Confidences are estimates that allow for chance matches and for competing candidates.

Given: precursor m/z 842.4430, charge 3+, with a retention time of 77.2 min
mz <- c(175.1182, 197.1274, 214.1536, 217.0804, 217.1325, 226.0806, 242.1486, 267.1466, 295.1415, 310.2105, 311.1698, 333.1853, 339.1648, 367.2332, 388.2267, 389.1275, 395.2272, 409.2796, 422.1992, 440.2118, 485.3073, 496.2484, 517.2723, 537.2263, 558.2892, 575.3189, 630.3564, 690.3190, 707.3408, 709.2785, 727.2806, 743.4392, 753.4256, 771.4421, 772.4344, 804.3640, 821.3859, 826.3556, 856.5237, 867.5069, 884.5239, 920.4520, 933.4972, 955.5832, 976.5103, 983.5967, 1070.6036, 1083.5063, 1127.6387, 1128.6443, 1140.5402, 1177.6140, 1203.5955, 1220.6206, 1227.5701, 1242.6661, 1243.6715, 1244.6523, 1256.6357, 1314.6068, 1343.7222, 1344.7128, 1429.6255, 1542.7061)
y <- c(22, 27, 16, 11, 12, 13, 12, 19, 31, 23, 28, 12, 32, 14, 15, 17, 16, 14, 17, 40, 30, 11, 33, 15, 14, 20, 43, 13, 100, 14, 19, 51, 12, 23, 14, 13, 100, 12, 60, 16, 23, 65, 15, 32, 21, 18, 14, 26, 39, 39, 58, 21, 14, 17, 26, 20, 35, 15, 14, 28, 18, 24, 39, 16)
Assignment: QIGLYPVLVIDSSGYVNPNYTGR
P(correct): 99%
PTMs: none | Elemental formula: C115H177N29O35 | Error: +4.3 ppm | Bond coverage: 16 of 22 | Source protein: Polymeric immunoglobulin receptor (PIGR, P01833) | Species: Homo sapiens | Measured neutral mass: 2524.307 Da | Stretches of unproven order: Q1-I2, G3-Y5, P6-V7, P18-N19, T21-G22
Fragment assignments:
175.1182,y1
333.1853,y3
496.2484,y4
707.3408,y6
821.3859,y7
920.4520,y8
1083.5063,y9
1140.5402,y10
1227.5701,y11
1314.6068,y12
1429.6255,y13
1542.7061,y14
242.1486,b2
575.3189,b5
771.4421,b7
884.5239,b8
983.5967,b9
690.3190,y6-NH3
804.3640,y7-NH3
395.2272,b4-NH3
558.2892,b5-NH3
753.4256,b7-H2O
867.5069,b8-NH3
214.1536,a2
743.4392,a7
856.5237,a8
197.1274,internal-PV
310.2105,internal-PVL
311.1698,internal-VNP
409.2796,internal-PVLV

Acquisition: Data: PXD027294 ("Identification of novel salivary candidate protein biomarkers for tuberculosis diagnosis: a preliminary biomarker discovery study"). The sample was taken from Homo sapiens. Sample conditions: material: saliva. The digest was prepared with trypsin. Acquisition: HCD on Q Exactive.